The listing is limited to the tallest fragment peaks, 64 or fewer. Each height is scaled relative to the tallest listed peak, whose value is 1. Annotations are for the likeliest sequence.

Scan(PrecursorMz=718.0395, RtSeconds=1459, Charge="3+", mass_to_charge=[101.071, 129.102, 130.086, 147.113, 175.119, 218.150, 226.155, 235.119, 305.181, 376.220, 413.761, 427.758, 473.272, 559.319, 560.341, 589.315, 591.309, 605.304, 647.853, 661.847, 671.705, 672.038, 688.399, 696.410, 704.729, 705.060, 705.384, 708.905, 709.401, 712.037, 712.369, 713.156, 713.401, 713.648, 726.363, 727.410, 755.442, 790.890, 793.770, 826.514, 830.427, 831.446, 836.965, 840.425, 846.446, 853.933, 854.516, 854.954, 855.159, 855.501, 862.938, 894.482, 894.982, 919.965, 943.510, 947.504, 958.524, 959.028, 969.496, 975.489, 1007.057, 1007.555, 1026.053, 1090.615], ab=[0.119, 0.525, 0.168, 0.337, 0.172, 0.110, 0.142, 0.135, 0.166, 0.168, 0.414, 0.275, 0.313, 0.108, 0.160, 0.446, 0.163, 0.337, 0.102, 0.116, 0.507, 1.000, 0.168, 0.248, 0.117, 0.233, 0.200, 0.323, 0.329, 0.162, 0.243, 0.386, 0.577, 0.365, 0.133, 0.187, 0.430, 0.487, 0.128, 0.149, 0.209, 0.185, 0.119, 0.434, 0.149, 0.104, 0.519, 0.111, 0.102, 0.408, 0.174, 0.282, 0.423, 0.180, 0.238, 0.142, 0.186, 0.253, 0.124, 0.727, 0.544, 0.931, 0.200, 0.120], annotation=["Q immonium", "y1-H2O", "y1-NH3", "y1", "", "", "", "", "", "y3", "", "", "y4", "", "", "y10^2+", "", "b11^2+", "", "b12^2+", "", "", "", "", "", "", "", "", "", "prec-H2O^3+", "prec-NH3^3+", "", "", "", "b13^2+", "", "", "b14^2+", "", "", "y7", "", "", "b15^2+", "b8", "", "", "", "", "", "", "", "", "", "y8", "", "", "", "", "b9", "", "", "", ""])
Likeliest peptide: YRDALGLGEPHIEEVPTQK (99%)
Formula: C95H150N26O31
Mass error: +0.3 ppm
Explained intensity: 30%
Taxon: Akkermansia muciniphila
Neutral mass: 2151.097 Da

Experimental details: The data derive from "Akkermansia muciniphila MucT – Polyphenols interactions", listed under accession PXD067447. The sample originates from Akkermansia muciniphila ATCC BAA-835. Protein cleavage by trypsin. The fragmentation method was HCD, and the measurements were made on Orbitrap Exploris 480.